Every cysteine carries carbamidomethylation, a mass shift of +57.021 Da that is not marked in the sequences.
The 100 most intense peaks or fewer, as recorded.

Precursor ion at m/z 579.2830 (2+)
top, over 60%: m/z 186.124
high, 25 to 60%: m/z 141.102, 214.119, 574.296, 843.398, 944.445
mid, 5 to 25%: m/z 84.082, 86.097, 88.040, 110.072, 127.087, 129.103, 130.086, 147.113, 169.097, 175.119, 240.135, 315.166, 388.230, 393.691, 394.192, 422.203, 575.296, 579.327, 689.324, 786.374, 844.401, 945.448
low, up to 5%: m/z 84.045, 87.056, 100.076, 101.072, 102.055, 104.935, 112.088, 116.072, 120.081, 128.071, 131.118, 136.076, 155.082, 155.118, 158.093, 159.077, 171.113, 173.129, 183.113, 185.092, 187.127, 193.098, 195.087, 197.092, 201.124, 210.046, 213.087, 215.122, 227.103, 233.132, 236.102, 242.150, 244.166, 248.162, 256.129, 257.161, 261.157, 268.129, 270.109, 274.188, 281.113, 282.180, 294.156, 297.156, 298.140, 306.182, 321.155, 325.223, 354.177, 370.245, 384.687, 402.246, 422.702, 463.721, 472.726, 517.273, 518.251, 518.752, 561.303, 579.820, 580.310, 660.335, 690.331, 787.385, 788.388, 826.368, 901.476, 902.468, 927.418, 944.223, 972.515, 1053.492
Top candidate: NVTGPDGENVR - confident, 99%
Modified residues: none | Elemental formula: C46H76N16O19 | Theoretical neutral mass: 1156.5473 Da | Precursor error: +3.6 ppm | Cleavages seen: 9 of 10 | Protein match: CSD domain-containing protein (cey-4, G5EDV3) | Peptide ends: one end was not made by the enzyme | Order not fixed by the main ion series: N1-V2
Marked peaks:
175.12 → y1
274.19 → y2
388.23 → y3
517.27 → y4
574.30 → y5
689.32 → y6
786.37 → y7
393.69 → y7++
843.40 → y8
422.20 → y8++
944.45 → y9
472.73 → y9++
214.12 → b2
315.17 → b3
158.09 → y1-NH3
257.16 → y2-NH3
384.69 → y7-H2O++
826.37 → y8-NH3
927.42 → y9-NH3
463.72 → y9-H2O++
197.09 → b2-NH3
297.16 → b3-H2O
298.14 → b3-NH3
354.18 → b4-H2O
87.06 → a1
186.12 → a2
127.09 → GP-CO internal
155.08 → GP internal
159.08 → TG internal
173.13 → VT-CO internal
183.11 → VT-H2O internal
185.09 → PD-CO internal
201.12 → VT internal
213.09 → PD internal
256.13 → TGP internal
270.11 → GPD internal
84.05 → E-H2O immonium
88.04 → D immonium
102.06 → E immonium
112.09 → R-NH3 immonium
187.13 → a2 isotope
215.12 → b2 isotope
394.19 → y7++ isotope
422.70 → y8++ isotope
575.30 → y5 isotope
690.33 → y6 isotope
787.39 → y7 isotope
788.39 → y7 2nd isotope
844.40 → y8 isotope
945.45 → y9 isotope

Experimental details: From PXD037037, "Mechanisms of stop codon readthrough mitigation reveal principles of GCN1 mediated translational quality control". Organisms in this study: Caenorhabditis elegans and Homo sapiens. enzyme=trypsin. Instrument: Q Exactive HF; fragmentation: HCD.